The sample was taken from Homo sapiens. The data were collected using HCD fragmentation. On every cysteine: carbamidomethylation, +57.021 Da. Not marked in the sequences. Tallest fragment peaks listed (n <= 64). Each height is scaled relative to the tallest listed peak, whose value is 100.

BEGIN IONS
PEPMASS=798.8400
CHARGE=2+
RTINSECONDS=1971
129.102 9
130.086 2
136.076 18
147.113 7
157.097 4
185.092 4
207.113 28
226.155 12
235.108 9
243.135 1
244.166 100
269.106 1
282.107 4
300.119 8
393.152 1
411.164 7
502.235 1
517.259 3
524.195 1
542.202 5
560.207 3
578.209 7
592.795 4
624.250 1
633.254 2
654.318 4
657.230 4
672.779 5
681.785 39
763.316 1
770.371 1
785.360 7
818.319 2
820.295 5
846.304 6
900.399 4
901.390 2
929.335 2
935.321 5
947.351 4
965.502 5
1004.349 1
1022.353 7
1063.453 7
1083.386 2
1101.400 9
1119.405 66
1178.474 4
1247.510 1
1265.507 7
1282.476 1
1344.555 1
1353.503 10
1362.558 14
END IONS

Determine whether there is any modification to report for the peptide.
Negative.

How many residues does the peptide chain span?
14 amino acid residues.

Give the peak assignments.
147.11: y1; 244.17: y2; 517.26: y5; 654.32: y6; 785.36: y7; 1063.45: y9; 1178.47: y10; 1265.51: y11; 633.25: y11++; 1362.56: y12; 681.79: y12++; 763.32: y13++; 235.11: b2; 1353.50: b12; 129.10: y1-H2O; 130.09: y1-NH3; 226.16: y2-H2O; 624.25: y11-H2O++; 1344.56: y12-H2O; 672.78: y12-H2O++; 207.11: a2; 157.10: int. PS-CO; 185.09: int. PS; 269.11: int. MH; 282.11: int. PSD-H2O; 300.12: int. PSD; 411.16: int. HTGD; 578.21: int. PSDYD; 136.08: imm Y

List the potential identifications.
AYPSDYDMHTGDPK (0.99)